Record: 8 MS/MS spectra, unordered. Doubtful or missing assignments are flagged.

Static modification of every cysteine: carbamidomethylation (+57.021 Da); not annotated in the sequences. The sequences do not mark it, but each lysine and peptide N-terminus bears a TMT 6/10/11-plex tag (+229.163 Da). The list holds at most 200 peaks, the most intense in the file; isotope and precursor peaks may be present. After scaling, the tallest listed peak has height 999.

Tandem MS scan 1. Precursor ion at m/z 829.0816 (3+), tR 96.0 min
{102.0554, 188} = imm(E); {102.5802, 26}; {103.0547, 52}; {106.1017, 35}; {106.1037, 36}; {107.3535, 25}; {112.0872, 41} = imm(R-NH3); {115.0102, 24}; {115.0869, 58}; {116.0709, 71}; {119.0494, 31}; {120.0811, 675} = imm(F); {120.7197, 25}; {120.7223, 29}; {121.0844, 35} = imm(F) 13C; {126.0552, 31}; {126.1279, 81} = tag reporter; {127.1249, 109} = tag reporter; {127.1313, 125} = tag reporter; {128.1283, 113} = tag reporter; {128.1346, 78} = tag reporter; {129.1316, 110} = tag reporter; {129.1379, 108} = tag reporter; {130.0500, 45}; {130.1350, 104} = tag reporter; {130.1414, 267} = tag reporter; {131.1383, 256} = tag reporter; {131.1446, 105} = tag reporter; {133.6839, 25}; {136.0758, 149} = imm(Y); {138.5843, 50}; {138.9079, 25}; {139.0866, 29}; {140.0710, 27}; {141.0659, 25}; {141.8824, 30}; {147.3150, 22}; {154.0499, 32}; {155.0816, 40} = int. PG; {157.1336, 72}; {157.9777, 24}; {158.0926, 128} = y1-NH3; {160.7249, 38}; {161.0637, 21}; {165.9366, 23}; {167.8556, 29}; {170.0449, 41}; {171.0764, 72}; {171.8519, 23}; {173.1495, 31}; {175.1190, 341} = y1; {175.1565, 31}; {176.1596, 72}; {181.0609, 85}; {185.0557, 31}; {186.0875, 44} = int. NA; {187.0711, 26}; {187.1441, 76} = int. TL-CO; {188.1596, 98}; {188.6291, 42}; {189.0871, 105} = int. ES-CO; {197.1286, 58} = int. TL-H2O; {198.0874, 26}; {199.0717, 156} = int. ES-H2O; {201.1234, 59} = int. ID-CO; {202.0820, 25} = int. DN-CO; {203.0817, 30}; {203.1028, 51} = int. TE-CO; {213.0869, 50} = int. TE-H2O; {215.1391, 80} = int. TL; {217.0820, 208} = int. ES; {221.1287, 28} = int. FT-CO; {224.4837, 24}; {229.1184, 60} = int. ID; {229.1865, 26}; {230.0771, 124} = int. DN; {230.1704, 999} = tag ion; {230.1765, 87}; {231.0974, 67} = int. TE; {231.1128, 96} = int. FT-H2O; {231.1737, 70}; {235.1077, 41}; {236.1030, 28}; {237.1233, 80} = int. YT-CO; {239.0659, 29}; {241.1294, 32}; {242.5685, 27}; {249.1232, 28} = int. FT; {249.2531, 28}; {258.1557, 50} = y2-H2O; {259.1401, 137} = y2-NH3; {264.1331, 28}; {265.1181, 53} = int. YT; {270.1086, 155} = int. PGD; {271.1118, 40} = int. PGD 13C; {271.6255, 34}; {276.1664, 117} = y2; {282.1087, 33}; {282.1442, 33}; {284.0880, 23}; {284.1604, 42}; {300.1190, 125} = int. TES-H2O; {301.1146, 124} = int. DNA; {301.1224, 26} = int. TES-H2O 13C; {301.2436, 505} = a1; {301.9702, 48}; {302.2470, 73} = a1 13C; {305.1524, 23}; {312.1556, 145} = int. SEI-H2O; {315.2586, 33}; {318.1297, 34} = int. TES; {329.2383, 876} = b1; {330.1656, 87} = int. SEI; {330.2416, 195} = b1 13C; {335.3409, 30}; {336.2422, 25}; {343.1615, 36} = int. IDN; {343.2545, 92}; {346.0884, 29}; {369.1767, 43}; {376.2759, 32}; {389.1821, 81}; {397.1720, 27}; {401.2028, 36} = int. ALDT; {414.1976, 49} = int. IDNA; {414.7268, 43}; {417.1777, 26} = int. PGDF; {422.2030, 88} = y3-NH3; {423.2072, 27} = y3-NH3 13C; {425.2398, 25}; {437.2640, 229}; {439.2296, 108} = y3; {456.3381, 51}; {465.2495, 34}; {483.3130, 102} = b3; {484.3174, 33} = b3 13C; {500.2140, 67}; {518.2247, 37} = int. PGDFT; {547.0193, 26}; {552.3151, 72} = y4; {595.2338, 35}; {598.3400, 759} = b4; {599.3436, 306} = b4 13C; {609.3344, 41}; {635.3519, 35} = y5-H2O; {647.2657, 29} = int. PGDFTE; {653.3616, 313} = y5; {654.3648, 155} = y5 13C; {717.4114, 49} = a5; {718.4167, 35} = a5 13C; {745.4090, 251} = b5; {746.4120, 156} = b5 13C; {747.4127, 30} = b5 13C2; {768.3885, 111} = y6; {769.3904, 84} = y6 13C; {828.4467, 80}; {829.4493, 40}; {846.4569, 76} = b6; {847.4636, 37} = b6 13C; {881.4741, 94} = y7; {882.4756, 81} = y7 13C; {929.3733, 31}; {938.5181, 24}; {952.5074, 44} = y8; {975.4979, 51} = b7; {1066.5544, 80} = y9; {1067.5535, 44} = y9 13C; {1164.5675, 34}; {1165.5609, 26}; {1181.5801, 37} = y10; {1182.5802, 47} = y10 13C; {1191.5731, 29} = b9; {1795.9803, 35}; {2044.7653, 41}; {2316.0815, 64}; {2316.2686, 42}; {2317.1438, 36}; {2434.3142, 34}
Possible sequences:
1. VPGDFTESEIDNALDTLYTR [almost certain]

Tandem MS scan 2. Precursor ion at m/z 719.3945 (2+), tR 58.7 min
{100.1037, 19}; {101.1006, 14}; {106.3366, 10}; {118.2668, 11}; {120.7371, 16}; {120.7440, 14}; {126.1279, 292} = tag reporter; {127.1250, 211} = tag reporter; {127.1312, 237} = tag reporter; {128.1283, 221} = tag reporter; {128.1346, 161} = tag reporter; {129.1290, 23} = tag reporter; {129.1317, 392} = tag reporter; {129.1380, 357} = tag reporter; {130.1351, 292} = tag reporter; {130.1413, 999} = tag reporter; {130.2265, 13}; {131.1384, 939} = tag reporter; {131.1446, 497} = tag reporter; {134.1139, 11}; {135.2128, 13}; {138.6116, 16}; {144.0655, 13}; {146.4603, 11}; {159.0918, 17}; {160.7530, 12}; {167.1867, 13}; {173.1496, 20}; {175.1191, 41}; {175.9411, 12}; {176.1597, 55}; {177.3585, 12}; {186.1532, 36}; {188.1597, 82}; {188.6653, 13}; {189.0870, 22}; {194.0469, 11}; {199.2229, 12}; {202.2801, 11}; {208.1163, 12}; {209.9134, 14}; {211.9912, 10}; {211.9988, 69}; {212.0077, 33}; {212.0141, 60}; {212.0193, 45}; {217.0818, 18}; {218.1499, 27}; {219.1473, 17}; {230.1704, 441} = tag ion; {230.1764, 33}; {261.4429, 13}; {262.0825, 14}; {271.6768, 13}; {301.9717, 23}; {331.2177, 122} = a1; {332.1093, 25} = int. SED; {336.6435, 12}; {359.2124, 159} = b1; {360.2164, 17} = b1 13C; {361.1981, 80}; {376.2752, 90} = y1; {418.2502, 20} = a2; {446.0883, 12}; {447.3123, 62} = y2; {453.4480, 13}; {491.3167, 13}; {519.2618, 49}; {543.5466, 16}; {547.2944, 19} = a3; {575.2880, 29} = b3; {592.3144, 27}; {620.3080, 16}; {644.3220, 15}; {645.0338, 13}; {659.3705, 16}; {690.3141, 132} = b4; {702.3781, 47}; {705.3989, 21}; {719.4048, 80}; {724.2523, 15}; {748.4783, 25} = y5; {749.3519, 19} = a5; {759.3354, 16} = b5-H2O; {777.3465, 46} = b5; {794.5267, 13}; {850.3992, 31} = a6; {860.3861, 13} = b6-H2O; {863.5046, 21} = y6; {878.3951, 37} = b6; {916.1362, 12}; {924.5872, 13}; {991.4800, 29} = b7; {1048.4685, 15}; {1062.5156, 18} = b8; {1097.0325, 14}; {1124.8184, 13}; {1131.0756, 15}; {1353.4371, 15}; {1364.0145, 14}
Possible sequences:
1. ESEDSTLAK [almost certain]

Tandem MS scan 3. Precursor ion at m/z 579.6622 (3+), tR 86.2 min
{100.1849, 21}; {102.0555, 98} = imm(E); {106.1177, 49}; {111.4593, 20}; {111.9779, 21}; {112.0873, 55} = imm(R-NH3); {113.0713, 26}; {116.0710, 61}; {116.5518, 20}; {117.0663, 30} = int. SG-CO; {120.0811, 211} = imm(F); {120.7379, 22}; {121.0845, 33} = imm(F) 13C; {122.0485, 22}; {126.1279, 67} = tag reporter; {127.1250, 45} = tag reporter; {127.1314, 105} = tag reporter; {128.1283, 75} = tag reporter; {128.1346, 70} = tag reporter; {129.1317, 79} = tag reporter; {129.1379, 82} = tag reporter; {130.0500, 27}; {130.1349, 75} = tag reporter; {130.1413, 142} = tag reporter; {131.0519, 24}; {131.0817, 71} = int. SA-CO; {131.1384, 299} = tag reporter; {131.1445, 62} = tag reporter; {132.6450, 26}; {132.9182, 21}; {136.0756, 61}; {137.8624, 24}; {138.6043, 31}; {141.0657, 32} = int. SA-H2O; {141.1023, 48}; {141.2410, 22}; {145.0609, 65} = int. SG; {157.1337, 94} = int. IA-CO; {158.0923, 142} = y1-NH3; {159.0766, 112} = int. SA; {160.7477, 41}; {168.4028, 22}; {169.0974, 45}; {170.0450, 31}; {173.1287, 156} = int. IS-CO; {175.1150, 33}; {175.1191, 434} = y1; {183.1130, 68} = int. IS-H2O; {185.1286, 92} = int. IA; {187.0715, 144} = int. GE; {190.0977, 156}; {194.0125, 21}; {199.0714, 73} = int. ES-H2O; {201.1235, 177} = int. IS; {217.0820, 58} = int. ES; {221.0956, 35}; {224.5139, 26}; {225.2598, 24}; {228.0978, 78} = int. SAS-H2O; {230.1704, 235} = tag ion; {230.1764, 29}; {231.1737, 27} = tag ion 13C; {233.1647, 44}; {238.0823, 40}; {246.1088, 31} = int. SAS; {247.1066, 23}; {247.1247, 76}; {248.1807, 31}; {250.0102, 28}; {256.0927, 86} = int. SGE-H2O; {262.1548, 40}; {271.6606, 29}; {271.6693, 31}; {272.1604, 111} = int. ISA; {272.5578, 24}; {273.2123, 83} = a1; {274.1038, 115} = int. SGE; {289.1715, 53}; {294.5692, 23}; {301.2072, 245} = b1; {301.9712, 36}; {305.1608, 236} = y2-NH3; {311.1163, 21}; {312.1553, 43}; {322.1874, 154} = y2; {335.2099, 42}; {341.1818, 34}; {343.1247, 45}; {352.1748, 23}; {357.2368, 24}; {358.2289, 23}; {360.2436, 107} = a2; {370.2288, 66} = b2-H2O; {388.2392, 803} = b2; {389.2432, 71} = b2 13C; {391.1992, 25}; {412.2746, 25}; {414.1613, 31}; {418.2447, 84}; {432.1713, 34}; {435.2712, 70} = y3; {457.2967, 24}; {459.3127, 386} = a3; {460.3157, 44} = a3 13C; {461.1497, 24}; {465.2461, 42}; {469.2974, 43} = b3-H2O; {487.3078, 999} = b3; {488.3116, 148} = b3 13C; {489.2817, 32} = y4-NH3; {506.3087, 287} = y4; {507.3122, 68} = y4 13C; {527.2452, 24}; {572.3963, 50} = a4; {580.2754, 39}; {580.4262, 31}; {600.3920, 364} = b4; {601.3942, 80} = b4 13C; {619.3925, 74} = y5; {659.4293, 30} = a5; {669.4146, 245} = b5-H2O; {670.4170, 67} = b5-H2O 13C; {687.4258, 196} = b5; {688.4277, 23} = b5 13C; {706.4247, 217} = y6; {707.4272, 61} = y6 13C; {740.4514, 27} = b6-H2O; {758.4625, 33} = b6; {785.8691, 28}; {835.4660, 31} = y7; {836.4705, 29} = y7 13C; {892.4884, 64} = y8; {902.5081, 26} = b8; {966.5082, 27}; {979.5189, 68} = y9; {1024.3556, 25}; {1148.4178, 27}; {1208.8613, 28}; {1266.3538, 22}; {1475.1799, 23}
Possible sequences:
1. ASVISASGESIAIFR [almost certain]
Protein's organism: Drosophila melanogaster

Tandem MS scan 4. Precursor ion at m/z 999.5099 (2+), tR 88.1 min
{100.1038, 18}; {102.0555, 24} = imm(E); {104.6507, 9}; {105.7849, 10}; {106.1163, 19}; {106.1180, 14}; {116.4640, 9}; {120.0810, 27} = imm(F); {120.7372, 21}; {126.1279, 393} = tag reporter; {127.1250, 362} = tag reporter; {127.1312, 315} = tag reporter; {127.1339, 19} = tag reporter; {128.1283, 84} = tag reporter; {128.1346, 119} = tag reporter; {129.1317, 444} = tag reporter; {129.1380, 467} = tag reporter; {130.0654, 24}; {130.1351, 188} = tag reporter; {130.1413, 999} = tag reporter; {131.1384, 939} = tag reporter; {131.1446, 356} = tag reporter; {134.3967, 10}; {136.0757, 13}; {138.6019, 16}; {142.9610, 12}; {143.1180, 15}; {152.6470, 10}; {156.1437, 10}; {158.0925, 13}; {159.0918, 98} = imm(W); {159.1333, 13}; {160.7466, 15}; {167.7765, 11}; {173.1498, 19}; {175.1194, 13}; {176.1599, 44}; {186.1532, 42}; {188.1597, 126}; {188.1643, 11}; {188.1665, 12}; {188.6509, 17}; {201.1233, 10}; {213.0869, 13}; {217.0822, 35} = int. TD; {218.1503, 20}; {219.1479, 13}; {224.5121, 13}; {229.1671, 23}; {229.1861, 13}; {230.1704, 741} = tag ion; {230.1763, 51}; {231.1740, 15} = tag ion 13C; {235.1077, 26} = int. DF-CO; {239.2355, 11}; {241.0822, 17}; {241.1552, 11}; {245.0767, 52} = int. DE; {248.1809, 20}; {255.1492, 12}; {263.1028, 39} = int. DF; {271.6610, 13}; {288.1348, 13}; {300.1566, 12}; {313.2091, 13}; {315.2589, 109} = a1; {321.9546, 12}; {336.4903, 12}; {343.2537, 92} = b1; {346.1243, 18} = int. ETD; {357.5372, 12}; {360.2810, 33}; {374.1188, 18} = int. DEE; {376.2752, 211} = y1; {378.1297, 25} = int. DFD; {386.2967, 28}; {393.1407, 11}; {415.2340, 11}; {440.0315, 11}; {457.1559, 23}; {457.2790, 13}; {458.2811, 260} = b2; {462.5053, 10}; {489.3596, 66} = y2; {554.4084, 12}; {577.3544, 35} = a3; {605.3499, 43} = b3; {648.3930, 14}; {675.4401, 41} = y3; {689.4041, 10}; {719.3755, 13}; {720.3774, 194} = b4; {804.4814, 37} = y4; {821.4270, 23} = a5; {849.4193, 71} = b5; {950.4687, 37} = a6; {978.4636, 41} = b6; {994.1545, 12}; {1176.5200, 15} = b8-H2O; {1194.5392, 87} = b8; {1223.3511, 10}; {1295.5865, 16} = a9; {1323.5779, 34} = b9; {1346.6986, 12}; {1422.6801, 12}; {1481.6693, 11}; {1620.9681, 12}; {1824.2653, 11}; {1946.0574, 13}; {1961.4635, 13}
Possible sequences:
1. LDFDEETDEWLK [almost certain]
Protein's organism: Drosophila melanogaster

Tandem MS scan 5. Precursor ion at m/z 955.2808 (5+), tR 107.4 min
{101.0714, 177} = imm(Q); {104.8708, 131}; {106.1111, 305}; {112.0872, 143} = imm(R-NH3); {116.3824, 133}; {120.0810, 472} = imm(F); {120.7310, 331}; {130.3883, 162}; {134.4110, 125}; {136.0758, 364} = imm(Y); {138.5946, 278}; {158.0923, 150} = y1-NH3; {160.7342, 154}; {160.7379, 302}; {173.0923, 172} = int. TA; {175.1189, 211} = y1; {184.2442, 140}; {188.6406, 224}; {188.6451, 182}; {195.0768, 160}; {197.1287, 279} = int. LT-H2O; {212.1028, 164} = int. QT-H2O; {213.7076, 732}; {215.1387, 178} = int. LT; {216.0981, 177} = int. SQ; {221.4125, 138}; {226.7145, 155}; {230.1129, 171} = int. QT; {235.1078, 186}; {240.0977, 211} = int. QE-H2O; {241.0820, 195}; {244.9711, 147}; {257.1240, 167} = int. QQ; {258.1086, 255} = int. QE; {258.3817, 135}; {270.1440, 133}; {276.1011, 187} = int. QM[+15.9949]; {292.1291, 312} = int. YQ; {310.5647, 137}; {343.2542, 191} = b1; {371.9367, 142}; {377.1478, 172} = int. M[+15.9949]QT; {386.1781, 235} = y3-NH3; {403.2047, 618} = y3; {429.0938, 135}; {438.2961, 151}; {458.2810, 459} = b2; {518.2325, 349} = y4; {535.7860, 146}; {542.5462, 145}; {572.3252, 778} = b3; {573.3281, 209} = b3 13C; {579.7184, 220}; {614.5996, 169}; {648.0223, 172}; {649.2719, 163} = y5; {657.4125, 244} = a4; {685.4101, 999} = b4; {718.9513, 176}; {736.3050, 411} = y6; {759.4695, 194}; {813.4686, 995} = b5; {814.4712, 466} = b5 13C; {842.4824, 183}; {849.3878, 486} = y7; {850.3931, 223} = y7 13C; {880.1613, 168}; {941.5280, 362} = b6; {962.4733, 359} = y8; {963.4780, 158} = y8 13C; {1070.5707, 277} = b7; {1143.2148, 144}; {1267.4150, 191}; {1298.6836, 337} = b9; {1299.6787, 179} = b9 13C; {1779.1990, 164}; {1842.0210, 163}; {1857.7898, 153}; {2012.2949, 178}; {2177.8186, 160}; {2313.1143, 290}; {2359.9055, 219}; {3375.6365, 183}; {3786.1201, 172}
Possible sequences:
1. LDNLQQEIDFLTALYQAELSQM[+15.9949]QTQISETNVILSMDNNR [highly likely]
Protein's organism: Homo sapiens

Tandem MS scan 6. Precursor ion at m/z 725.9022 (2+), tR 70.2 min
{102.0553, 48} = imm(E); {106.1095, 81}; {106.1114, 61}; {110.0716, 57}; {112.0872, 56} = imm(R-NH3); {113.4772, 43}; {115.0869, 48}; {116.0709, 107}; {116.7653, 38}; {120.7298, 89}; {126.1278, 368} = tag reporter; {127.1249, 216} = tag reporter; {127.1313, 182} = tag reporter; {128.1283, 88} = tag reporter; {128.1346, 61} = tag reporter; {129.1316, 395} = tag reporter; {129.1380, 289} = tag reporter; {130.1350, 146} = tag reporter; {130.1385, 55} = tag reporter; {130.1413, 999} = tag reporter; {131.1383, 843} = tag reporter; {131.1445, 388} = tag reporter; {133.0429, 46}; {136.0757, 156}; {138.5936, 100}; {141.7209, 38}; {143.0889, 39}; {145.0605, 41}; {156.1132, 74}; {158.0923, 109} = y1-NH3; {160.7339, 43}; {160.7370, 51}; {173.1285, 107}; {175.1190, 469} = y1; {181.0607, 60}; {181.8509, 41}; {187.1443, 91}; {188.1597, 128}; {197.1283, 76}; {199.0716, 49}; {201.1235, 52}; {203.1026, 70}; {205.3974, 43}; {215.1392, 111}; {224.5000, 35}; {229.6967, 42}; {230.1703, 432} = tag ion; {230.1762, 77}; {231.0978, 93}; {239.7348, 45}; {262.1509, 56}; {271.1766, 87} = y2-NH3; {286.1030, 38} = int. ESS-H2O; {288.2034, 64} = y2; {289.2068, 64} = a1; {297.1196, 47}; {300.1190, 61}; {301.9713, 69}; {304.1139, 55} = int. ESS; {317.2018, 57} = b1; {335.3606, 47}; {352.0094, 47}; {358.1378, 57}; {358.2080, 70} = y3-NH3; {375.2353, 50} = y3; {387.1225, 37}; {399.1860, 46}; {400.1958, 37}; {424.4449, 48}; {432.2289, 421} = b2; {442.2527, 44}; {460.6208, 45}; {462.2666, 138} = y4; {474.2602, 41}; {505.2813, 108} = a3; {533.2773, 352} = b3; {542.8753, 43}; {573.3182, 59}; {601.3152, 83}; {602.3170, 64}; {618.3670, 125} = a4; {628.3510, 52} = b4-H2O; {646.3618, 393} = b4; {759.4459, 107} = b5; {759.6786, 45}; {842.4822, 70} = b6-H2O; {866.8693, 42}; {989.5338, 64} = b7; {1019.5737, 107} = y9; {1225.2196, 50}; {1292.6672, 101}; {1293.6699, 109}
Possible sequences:
1. SDTILTESSIR [almost certain]
Protein's organism: Drosophila melanogaster

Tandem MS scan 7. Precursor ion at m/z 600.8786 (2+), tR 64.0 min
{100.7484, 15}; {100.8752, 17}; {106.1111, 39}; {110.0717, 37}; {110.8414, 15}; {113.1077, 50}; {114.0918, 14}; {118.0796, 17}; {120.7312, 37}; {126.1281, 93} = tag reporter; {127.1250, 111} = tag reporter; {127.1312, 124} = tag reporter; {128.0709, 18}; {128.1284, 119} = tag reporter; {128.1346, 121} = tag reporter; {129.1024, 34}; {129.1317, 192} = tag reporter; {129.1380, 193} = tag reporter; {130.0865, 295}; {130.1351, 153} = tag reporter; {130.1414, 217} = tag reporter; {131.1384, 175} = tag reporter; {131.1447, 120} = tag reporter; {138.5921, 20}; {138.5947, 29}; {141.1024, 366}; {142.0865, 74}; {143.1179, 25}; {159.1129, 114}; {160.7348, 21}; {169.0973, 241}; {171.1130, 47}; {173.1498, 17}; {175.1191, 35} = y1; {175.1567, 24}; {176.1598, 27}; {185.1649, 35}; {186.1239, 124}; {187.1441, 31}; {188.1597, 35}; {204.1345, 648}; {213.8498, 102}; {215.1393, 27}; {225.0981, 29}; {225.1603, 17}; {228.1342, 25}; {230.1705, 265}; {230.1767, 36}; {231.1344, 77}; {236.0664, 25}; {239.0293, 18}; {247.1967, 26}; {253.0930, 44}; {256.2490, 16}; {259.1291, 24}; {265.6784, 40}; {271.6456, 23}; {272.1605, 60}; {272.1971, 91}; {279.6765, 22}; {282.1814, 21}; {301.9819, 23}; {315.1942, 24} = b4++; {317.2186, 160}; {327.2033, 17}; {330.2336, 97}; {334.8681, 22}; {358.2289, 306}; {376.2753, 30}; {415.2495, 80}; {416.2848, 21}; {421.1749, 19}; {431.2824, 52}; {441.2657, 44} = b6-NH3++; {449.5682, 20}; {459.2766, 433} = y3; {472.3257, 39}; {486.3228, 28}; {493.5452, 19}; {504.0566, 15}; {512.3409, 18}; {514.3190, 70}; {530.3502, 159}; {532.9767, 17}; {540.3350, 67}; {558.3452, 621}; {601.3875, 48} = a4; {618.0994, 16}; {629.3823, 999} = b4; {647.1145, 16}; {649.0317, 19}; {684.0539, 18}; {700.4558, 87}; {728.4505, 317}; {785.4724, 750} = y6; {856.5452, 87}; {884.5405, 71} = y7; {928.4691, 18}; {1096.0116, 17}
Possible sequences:
1. SVRGLRQR [more likely than not]

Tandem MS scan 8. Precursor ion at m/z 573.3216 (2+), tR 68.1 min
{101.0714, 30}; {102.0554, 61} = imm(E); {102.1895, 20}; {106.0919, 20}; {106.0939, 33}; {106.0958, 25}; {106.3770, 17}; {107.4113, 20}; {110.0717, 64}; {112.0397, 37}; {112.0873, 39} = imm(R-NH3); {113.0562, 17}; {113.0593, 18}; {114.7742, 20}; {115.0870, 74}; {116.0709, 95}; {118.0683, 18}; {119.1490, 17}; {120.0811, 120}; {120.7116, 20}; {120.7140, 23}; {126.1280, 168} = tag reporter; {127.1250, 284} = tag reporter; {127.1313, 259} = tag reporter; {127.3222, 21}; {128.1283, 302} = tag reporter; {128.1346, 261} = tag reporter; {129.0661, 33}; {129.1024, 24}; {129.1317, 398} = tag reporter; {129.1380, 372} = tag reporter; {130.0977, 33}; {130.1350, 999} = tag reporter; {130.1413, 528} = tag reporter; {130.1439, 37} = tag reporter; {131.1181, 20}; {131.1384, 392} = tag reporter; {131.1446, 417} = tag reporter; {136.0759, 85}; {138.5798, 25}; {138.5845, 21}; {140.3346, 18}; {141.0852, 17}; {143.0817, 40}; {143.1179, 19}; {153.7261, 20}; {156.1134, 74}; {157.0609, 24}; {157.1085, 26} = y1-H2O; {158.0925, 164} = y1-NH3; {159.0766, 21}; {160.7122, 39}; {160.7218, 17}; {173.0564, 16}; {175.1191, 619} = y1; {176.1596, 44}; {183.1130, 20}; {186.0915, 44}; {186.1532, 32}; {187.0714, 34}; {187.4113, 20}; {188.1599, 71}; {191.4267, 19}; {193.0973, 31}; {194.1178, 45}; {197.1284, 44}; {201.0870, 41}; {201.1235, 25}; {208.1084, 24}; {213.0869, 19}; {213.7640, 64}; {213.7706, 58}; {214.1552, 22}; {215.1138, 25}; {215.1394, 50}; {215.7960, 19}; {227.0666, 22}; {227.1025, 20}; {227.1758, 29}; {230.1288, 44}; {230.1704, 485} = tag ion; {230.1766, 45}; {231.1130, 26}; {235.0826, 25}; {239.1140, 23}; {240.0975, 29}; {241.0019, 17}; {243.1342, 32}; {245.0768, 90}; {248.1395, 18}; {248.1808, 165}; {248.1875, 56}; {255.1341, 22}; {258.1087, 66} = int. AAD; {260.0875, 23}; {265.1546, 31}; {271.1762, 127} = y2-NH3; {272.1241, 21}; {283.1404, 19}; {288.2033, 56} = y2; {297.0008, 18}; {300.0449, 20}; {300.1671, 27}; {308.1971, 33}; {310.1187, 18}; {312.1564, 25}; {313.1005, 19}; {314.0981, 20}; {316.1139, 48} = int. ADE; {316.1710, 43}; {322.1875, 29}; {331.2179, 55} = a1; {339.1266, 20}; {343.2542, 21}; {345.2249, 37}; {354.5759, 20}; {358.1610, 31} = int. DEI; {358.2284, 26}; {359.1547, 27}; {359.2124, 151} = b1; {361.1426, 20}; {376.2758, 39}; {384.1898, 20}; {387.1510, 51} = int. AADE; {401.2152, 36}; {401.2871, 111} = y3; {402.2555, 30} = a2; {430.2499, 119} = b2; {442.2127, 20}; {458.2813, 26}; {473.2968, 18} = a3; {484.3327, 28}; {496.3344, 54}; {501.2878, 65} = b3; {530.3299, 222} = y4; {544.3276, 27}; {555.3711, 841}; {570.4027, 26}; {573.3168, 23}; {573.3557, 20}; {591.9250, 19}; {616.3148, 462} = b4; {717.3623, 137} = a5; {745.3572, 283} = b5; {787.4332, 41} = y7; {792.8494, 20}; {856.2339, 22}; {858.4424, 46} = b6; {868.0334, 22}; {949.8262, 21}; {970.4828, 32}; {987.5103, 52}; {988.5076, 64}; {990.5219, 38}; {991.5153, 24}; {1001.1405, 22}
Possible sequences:
1. EAADEILR [almost certain]
Protein's organism: Drosophila melanogaster

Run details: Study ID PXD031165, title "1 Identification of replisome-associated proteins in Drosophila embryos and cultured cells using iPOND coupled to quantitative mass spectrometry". Organism of origin: Drosophila melanogaster. Conditions of this sample: material: whole embryos; time: 3-5 h after egg laying (post-MZT); extract: iPOND streptavidin pull-down of EdU-labelled nascent chromatin; multiplexed conditions: EdU pulse and thymidine chase replicates. The digestion used trypsin. Fragmentation technique: HCD.